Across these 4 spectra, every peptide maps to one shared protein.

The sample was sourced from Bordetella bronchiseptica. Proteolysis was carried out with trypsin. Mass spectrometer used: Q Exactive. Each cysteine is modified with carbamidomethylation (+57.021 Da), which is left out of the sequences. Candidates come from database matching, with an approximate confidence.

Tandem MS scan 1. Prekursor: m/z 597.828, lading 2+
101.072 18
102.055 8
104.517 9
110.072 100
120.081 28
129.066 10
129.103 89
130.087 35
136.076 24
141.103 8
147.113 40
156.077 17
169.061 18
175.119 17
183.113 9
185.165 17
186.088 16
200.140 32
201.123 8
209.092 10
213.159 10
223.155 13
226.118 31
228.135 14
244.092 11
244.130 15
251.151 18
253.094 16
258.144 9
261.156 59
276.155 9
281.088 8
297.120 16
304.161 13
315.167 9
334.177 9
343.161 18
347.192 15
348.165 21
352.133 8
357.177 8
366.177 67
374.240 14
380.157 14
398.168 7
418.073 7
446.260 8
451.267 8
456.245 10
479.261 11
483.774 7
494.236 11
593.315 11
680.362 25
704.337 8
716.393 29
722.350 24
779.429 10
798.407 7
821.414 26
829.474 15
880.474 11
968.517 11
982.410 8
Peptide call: LDHLGADVINK
How sure: 99%
Fragment matches: 101.072 internal GA-28 | 110.072 Imm-H | 129.066 internal GA | 129.103 y1-18 | 130.087 y1-17 | 147.113 y1 | 185.165 internal VI-28 | 200.140 internal IN-28 | 201.123 a2 | 213.159 internal VI | 223.155 internal HL-28 | 228.135 internal IN | 244.092 internal GAD | 244.130 y2-17 | 251.151 internal HL | 253.094 internal DH | 261.156 y2 | 304.161 b6^2 | 343.161 internal GADV | 348.165 b3-18 | 357.177 internal LGAD | 366.177 b3 | 374.240 y3 | 451.267 a4 | 479.261 b4 | 483.774 y9^2 | 704.337 b7-18 | 716.393 y7 | 722.350 b7 | 821.414 b8 | 829.474 y8

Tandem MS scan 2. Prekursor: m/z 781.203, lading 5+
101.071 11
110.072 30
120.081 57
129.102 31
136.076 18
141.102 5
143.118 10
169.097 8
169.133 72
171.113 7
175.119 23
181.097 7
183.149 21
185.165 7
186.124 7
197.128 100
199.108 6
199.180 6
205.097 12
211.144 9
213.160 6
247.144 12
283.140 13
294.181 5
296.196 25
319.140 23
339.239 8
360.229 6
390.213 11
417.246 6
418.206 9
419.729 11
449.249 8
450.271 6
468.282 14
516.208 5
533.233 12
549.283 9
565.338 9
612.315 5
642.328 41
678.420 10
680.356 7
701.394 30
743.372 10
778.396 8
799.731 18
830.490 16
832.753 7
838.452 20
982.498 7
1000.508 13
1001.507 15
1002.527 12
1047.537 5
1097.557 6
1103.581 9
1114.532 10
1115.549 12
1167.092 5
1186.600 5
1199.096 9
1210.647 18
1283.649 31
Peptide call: FGNVDPIKEPIPVVPTIHYQM[Oxidation]GGIPANYHGQVLER
How sure: 99%
Fragment matches: 101.071 Imm-Q | 110.072 Imm-H | 120.081 Imm-F | 136.076 Imm-Y | 141.102 internal PA-28 | 143.118 internal GI-28 | 169.097 internal PA | 169.133 internal PV-28 | 171.113 internal GI | 175.119 y1 | 181.097 internal PT-18 | 183.149 internal PI-28 | 185.165 internal VL-28 | 197.128 internal PV | 199.108 internal PT | 205.097 b2 | 211.144 internal PI | 213.160 internal VL | 283.140 internal PAN | 296.196 internal PVV | 319.140 b3 | 339.239 internal PIK | 390.213 a4 | 417.246 y3 | 418.206 b4 | 419.729 y7^2 | 449.249 internal PTIH | 468.282 internal PIKE | 516.208 b5-17 | 533.233 b5 | 549.283 b10^2 | 565.338 internal PIKEP | 612.315 internal PTIHY | 642.328 y11^2 | 678.420 internal PIKEPI | 701.394 y6 | 743.372 b7 | 799.731 y21^3 | 832.753 y22^3 | 838.452 y7 | 982.498 b9-18 | 1000.508 b9 | 1001.507 y8 | 1097.557 b10 | 1115.549 y9 | 1167.092 y21-64^2 | 1186.600 y10 | 1199.096 y21^2 | 1210.647 b11 | 1283.649 y11

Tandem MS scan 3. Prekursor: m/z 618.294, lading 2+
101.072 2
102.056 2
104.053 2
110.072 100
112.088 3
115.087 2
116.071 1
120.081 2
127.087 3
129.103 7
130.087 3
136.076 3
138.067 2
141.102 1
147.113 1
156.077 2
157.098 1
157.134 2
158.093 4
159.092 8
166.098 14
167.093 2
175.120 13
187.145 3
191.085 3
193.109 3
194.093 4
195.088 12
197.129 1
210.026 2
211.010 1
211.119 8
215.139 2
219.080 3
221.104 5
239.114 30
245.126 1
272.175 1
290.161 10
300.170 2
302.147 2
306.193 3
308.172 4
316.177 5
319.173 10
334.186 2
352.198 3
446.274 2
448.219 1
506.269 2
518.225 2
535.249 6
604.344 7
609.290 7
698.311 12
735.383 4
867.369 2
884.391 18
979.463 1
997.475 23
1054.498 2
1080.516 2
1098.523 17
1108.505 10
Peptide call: HTLWYSEGSR
How sure: 99%
Fragment matches: 102.056 Imm-E | 110.072 Imm-H | 112.088 Imm-R-17 | 136.076 Imm-Y | 158.093 y1-17 | 159.092 Imm-W | 175.120 y1 | 187.145 internal TL-28 | 197.129 internal TL-18 | 211.119 a2 | 215.139 internal TL | 221.104 b2-18 | 239.114 b2 | 245.126 y2-17 | 272.175 internal LW-28 | 300.170 internal LW | 302.147 y3-17 | 319.173 y3 | 334.186 b3-18 | 352.198 b3 | 448.219 y4 | 518.225 y5-17 | 535.249 y5 | 609.290 prec-18^2 | 698.311 y6 | 867.369 y7-17 | 884.391 y7 | 979.463 y8-18 | 997.475 y8 | 1080.516 y9-18 | 1098.523 y9

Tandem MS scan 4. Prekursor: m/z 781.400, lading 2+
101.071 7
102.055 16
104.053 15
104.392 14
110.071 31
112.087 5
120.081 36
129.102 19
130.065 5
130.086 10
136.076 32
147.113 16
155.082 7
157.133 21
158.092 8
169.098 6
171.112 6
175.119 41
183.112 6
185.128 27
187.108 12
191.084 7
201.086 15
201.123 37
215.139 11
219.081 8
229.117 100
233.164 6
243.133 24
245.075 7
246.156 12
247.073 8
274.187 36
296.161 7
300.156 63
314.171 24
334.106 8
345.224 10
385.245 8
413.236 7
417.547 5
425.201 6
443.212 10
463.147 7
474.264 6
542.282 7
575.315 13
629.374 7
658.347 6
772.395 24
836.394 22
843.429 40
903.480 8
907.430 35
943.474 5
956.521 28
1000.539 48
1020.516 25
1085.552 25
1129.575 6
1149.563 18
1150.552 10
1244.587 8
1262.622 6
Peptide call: VEALELANM[Oxidation]TEVAR
How sure: 99%
Fragment matches: 102.055 Imm-E | 104.053 Imm-M | 112.087 Imm-R-17 | 157.133 internal AL-28 | 158.092 y1-17 | 171.112 internal VA | 175.119 y1 | 185.128 internal AL | 201.086 internal EA | 201.123 a2 | 215.139 internal LE-28 | 229.117 b2 | 243.133 internal LE | 246.156 y2 | 296.161 internal EAL-18 | 300.156 b3 | 314.171 internal EAL | 345.224 y3 | 385.245 a4 | 413.236 b4 | 443.212 internal EALE | 474.264 y4 | 542.282 b5 | 575.315 y5 | 658.347 y6-64 | 772.395 prec-18^2 | 836.394 y7 | 843.429 y8-64 | 907.430 y8 | 956.521 y9-64 | 1020.516 y9 | 1085.552 y10-64 | 1149.563 y10

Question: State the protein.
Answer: Succinate dehydrogenase flavoprotein subunit (sdhA, A0ABR4RIV5).

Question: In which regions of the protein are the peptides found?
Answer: LDHLGADVINK (319-329), FGNVDPIKEPIPVVPTIHYQMGGIPANYHGQVLER (341-375), VEALELANMTEVAR (515-528), HTLWYSEGSR (560-569).

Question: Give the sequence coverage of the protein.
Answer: Sequence coverage: 70/592 residues, 12%.